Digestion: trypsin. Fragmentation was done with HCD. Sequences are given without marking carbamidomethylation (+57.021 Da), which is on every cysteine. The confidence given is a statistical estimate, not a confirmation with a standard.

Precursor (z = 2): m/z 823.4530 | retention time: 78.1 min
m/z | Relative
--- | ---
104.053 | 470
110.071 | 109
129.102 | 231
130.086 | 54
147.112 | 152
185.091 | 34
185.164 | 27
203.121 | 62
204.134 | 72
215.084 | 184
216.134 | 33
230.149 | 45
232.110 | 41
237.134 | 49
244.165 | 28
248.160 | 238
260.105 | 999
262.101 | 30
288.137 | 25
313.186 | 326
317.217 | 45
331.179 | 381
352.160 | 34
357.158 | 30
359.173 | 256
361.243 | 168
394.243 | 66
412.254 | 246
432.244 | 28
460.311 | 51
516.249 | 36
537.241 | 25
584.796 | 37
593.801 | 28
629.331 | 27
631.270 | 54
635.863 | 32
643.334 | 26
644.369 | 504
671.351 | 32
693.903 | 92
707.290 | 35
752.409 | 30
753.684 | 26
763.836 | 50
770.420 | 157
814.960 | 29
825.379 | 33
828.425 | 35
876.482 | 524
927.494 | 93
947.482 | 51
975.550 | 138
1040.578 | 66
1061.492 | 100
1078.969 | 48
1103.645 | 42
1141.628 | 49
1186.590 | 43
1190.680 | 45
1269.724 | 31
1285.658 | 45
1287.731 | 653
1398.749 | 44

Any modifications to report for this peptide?
Nope.

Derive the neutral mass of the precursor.
First m/z − 1.00728, then × 2: 1644.891 Da.

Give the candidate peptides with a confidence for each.
AGMVPSKVPTSMVLTK
Confidence: 99%

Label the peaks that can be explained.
[(104.053, "imm M"), (129.102, "y(1)-H2O"), (130.086, "y(1)-NH3"), (147.112, "y(1)"), (185.091, "internal-PS"), (216.134, "internal-SK"), (230.149, "y(2)-H2O"), (232.110, "a(3)"), (248.160, "y(2)"), (260.105, "b(3)"), (288.137, "internal-GMV"), (313.186, "internal-PSK"), (331.179, "a(4)"), (359.173, "b(4)"), (361.243, "y(3)"), (412.254, "internal-VPSK"), (460.311, "y(4)"), (516.249, "internal-PTSMV"), (584.796, "b(12)-H2O^2"), (593.801, "b(12)^2"), (629.331, "internal-PTSMVL"), (643.334, "b(13)^2"), (644.369, "y(12)^2"), (671.351, "b(7)"), (693.903, "y(13)^2"), (752.409, "b(8)-H2O"), (770.420, "b(8)"), (876.482, "y(8)"), (975.550, "y(9)"), (1103.645, "y(10)"), (1186.590, "b(12)"), (1190.680, "y(11)"), (1269.724, "y(12)-H2O"), (1285.658, "b(13)"), (1287.731, "y(12)"), (1398.749, "b(14)")]

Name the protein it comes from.
Mitochondrial antiviral-signaling protein (MAVS, Q7Z434), residues 356 to 371.

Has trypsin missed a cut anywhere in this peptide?
The count is 1, after K7.